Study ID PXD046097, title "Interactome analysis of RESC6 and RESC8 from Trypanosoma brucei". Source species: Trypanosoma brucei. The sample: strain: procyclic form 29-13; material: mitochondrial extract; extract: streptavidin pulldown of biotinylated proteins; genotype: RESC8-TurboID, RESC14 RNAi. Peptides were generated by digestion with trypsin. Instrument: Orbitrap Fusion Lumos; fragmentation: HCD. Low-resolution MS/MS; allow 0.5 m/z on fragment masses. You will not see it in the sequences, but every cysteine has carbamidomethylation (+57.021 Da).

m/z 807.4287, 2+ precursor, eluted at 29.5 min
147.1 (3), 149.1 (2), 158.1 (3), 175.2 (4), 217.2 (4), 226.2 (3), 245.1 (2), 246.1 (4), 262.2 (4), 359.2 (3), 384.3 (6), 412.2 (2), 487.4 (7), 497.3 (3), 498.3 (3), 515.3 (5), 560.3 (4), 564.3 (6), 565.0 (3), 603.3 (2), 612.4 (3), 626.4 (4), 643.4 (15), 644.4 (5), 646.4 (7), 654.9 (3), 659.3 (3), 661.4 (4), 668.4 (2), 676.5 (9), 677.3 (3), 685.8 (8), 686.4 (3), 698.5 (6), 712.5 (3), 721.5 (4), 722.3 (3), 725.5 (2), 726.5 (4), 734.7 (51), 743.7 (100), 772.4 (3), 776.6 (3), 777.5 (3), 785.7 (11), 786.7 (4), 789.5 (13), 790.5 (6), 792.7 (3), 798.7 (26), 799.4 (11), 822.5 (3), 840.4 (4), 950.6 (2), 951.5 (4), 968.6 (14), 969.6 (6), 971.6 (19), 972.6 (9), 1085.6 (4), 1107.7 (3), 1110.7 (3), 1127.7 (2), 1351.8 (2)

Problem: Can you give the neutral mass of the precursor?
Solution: M = (m/z − 1.00728) × 2 = 1612.843 Da.

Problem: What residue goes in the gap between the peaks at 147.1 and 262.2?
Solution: Spacing 115.1 -> aspartate (D), residue mass 115.0.

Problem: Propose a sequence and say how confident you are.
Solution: SGTPFRPLDRPQDK, probability 99%

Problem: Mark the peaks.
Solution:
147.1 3 y1
149.1 2 unassigned
158.1 3 unassigned
175.2 4 unassigned
217.2 4 unassigned
226.2 3 unassigned
245.1 2 y2-NH3
246.1 4 b3
262.2 4 y2
359.2 3 unassigned
384.3 6 unassigned
412.2 2 unassigned
487.4 7 y4
497.3 3 unassigned
498.3 3 unassigned
515.3 5 unassigned
560.3 4 unassigned
564.3 6 unassigned
565.0 3 unassigned
603.3 2 unassigned
612.4 3 unassigned
626.4 4 y5-NH3
643.4 15 y5
644.4 5 y5 M+1
646.4 7 b6
654.9 3 unassigned
659.3 3 unassigned
661.4 4 unassigned
668.4 2 unassigned
676.5 9 unassigned
677.3 3 unassigned
685.8 8 unassigned
686.4 3 unassigned
698.5 6 unassigned
712.5 3 unassigned
721.5 4 unassigned
722.3 3 unassigned
725.5 2 unassigned
726.5 4 unassigned
734.7 51 b13++
743.7 100 b7
772.4 3 unassigned
776.6 3 unassigned
777.5 3 unassigned
785.7 11 unassigned
786.7 4 unassigned
789.5 13 unassigned
790.5 6 unassigned
792.7 3 unassigned
798.7 26 prec-H2O++
799.4 11 unassigned
822.5 3 unassigned
840.4 4 unassigned
950.6 2 y8-H2O
951.5 4 y8-NH3
968.6 14 y8
969.6 6 y8 M+1
971.6 19 b9
972.6 9 b9 M+1
1085.6 4 unassigned
1107.7 3 y9-NH3
1110.7 3 b10-NH3
1127.7 2 b10
1351.8 2 y11-NH3

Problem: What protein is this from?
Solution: Uncharacterized protein (Tb09.160.0760, Q38FW3), residues 310 to 323.

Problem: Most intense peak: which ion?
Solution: m/z 743.7 is b7: the first 7 residues (SGTPFRP), charge 1+.

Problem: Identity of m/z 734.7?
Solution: m/z 734.7 is identified as b13++, representing the first 13 residues (SGTPFRPLDRPQD), charge 2+.

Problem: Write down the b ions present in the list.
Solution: b3, b6, b7, b9, b10 and b13.